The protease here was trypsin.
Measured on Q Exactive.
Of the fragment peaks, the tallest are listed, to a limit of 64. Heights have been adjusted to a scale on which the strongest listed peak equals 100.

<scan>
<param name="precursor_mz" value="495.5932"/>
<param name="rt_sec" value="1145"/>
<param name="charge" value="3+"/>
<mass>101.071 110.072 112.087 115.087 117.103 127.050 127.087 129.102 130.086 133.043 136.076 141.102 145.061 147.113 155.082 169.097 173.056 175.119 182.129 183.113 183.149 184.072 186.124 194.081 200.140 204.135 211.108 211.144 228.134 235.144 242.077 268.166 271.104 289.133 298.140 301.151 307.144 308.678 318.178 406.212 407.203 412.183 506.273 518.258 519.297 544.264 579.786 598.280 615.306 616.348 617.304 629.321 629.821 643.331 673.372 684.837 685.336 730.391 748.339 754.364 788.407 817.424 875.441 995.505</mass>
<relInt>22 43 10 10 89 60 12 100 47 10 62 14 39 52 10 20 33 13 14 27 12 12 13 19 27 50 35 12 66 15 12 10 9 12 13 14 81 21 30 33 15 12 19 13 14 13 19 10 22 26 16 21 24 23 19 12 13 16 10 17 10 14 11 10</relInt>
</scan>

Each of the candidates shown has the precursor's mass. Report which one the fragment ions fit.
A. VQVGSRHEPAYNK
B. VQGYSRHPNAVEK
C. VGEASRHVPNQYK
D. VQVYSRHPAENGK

Answer: D

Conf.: 99%
Assigned peaks: {"y1+ +K": 147.113, "y2+ +G": 204.135, "y3+ +N": 318.178, "y5+ +AE": 518.258, "y6+ +P": 615.306, "y9+ +SRH": 995.505, "y10++ +Y": 579.786, "y11++ +V": 629.321, "b2+ +VQ": 228.134, "y1-H2O+": 129.102, "y1-NH3+": 130.086, "y2-H2O+": 186.124, "y3-NH3+": 301.151, "y6-NH3+": 598.280, "y12-NH3++": 684.837, "b2-NH3+": 211.108, "a2+": 200.140, "internal PAE": 298.140, "internal YSR": 407.203, "internal PAEN": 412.183, "internal VYSR": 506.273, "internal YSRH": 544.264, "imm. Q": 101.071, "imm. H": 110.072, "imm. R-NH3": 112.087, "imm. Y": 136.076, "y11++ isotope": 629.821, "y12-NH3++ isotope": 685.336}